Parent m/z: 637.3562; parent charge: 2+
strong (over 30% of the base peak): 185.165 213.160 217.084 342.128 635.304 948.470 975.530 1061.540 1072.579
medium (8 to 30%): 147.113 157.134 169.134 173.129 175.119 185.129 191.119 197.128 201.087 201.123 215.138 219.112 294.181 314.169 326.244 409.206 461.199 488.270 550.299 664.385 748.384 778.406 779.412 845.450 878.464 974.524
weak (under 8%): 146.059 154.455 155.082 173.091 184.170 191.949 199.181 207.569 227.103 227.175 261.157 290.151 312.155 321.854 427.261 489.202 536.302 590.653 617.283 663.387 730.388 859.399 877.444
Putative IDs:
* VILAELPEDFK, confident, 99%
Formula: C60H96N12O18; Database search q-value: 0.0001; Precursor neutral mass: 1272.698 Da
Labelled peaks:
635.304 → y5
185.165 → a2
213.160 → b2
1061.540 → y9
948.470 → y8
342.128 → internal PED
294.181 → y2
748.384 → y6
314.169 → internal LAE
147.113 → y1
326.244 → b3
409.206 → y3
877.444 → y7
489.202 → internal PEDF
730.388 → y6-H2O
617.283 → y5-H2O

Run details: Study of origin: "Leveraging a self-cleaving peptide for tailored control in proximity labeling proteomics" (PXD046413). Sample species: Homo sapiens. Experimental condition: material: cells; extract: streptavidin pull-down of biotinylated proteins. enzyme=trypsin. What were the spectra measured on? Q Exactive HF. These are deconvoluted peaks, so an ion of higher charge, the precursor included, can appear at its 1+ m/z.